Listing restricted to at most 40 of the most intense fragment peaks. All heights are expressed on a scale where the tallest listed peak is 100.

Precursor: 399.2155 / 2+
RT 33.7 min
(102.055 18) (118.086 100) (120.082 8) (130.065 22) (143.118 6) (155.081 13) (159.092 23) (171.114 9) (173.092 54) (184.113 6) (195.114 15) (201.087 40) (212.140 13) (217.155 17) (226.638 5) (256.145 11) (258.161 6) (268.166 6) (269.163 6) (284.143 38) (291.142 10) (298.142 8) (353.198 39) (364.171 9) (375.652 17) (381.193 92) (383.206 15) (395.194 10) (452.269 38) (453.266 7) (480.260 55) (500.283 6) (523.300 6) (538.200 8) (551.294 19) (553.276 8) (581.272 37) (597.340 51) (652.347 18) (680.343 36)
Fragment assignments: Imm-E = 102.055, y1 = 118.086, Imm-W = 159.092, a2 = 173.092, internal-PP = 195.114, b2 = 201.087, y2 = 217.155, b3 = 298.142, internal-PPW = 381.193, internal-PWV = 383.206, b4 = 395.194, internal-PPWV = 480.260, y4 = 500.283, a5 = 553.276, b5 = 581.272, y5 = 597.340, a6 = 652.347, b6 = 680.343
Leading candidate: AEPPWVV (95%)
Chemical formula: C39H56N8O10 | Monoisotopic mass: 796.4119 Da | Bond coverage: 5 of 6 | Precursor neutral mass: 796.416 Da | Order not fixed by the main ion series: A1-E2

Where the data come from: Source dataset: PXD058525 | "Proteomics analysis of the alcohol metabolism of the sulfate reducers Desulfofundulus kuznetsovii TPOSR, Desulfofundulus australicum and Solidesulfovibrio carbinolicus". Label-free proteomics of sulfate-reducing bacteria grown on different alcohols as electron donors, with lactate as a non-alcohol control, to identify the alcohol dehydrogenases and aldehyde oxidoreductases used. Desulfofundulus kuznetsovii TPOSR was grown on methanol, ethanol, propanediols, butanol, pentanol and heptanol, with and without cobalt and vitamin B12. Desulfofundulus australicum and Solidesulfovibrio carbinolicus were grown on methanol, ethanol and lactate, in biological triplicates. The sample: organism: Desulfofundulus kuznetsovii; strain: TPOSR; material: cells; genotype: wild type; treatment: electron donor: lactate (control); dose: 20 mM; time: mid-exponential phase; setting: 55 °C. The proteins underwent trypsin digestion. Run on Orbitrap Exploris 480, fragmented with HCD.